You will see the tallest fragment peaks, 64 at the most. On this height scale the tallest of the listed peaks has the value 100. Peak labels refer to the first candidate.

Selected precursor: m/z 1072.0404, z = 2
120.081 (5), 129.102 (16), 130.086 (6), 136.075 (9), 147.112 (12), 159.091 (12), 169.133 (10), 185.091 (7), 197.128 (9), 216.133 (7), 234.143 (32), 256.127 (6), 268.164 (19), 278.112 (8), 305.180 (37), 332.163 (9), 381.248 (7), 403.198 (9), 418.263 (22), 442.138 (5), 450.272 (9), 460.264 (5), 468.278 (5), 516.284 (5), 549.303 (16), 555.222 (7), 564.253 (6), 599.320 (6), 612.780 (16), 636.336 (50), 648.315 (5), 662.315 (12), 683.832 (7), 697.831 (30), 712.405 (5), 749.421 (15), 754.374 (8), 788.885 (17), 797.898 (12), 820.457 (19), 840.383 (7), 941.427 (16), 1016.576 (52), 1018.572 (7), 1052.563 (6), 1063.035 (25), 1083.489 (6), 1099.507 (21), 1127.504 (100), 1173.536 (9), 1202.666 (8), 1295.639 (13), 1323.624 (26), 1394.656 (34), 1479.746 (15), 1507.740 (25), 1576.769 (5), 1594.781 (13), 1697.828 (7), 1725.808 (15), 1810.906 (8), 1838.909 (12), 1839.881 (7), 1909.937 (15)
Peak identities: y1 at 147.112, y2 at 234.143, y3 at 305.180, y4 at 418.263, y5 at 549.303, y6 at 636.336, y7 at 749.421, y8 at 820.457, y9++ at 460.264, y10 at 1016.576, y11 at 1202.666, b6 at 840.383, b7 at 941.427, b8 at 1127.504, b9++ at 612.780, b10 at 1323.624, b10++ at 662.315, b11 at 1394.656, b11++ at 697.831, b12 at 1507.740, b12++ at 754.374, b13 at 1594.781, b13++ at 797.898, b14 at 1725.808, b15 at 1838.909, b16 at 1909.937, y1-H2O at 129.102, y1-NH3 at 130.086, y2-H2O at 216.133, b13-H2O at 1576.769, b13-H2O++ at 788.885, a8 at 1099.507, a12 at 1479.746, a14 at 1697.828, a15 at 1810.906, precursor-H2O++ at 1063.035, internal-PV-CO at 169.133, internal-PV at 197.128, internal-PVA at 268.164, internal-ISM at 332.163, internal-PVAI at 381.248, internal-AISM at 403.198, internal-PVAIS at 468.278, internal-PVAISM at 599.320, Imm-F at 120.081, Imm-Y at 136.075, Imm-W at 159.091
Top hit: VFRYC(+57.02)NTWPVAISMLASK, near certain
Monoisotopic mass: 2142.0754 Da; Mass error: -4.3 ppm; Matched intensity: 88%; Cleavages seen: 12 of 17; Protein: Sorbitol dehydrogenase (SORD, Q00796); Location: 297-314; Measured neutral mass: 2142.066 Da

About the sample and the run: The sample is from Homo sapiens. MS/MS fragmentation: HCD.